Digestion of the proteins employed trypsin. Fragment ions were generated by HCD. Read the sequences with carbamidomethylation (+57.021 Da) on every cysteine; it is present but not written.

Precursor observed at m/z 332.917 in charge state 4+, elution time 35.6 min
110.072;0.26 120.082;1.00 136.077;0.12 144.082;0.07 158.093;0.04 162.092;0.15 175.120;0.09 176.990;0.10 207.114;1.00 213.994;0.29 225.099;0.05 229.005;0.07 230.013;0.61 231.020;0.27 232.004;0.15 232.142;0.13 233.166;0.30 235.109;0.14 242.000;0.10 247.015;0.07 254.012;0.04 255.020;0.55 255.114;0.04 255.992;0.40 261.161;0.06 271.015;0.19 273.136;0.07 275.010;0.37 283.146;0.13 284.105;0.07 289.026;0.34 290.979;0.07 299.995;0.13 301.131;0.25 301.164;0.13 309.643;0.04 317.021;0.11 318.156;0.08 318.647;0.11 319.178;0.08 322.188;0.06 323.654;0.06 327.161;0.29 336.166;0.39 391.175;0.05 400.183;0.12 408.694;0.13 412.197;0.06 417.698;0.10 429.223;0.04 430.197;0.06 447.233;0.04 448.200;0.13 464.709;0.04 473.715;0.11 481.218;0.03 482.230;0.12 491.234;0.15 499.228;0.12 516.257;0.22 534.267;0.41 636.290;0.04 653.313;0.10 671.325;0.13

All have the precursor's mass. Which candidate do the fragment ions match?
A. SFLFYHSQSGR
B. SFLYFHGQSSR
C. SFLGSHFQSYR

The peptide is SFLFYHSQSGR (A). Series b and y, matched ions: 10 for A, 6 for B and 3 for C.

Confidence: firm, 99%
Interpreted peaks: y1 175.12; y2 232.14; y3 319.18; y4 447.23; y5 534.27; y6 671.33; y6(2+) 336.17; y7(2+) 417.70; y8(2+) 491.23; b2 235.11; y1-NH3 158.09; y3-H2O 301.16; y4-H2O 429.22; y5-H2O 516.26; y6-H2O 653.31; y6-H2O(2+) 327.16; y7-H2O(2+) 408.69; y8-H2O(2+) 482.23; a2 207.11; int(HS) 225.10; int(FL-CO) 233.17; int(FL) 261.16; int(YH-CO) 273.14; int(YH) 301.13; int(FYH) 448.20; Imm-H 110.07; Imm-F 120.08; Imm-Y 136.08